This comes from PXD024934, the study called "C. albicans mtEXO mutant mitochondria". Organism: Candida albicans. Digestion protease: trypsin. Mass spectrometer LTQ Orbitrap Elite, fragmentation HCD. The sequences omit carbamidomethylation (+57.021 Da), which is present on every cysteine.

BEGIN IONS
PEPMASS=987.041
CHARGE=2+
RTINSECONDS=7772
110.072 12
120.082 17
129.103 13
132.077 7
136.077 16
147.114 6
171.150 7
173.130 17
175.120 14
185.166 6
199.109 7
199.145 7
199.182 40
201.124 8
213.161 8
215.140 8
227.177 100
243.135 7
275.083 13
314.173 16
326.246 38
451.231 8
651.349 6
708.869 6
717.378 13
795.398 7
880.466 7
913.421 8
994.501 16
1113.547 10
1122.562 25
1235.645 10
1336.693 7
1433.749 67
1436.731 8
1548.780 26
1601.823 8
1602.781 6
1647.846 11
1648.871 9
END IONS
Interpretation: LLVVDPTIQNTQSLFER
Reliability: 0.99
Modifications: none
Molecular formula: C88H145N23O28
Monoisotopic mass: 1972.0629 Da
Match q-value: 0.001
Neutral mass: 1972.067 Da
Termini: one end was not made by the enzyme
Residues the ladder does not order: T11-Q12, S13-L14, F15-E16
Annotation: 120.08 imm. F | 171.15 VV-CO internal | 173.13 SL-CO internal | 175.12 y1+ | 185.17 LV-CO internal | 199.11 PT internal | 199.15 VV internal | 199.18 a2+ | 201.12 SL internal | 213.16 LV internal | 215.14 TI internal | 227.18 b2+ | 314.17 VVD internal | 326.25 b3+ | 451.23 y3+ | 651.35 y5+ | 708.87 y12-NH3++ | 717.38 y12++ | 880.47 y7+ | 994.50 y8+ | 1122.56 y9+ | 1235.65 y10+ | 1336.69 y11+ | 1433.75 y12+ | 1548.78 y13+ | 1647.85 y14+